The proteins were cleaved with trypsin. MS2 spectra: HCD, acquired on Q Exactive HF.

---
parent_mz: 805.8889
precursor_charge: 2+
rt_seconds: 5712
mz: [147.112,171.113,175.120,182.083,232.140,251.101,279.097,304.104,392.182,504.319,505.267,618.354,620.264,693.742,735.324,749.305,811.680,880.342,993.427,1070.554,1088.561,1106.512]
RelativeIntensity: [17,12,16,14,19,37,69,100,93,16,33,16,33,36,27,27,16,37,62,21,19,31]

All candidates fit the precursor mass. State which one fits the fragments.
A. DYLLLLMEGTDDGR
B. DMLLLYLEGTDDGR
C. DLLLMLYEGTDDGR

DYLLLLMEGTDDGR, listed as A. Number of matched b and y ions: 11 for A, 4 for B and 4 for C.

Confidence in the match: secure, 99%
Fragment annotation: [(175.120, "y1"), (232.140, "y2"), (620.264, "y6"), (749.305, "y7"), (880.342, "y8"), (993.427, "y9"), (1106.512, "y10"), (279.097, "b2"), (392.182, "b3"), (505.267, "b4"), (618.354, "b5"), (251.101, "a2")]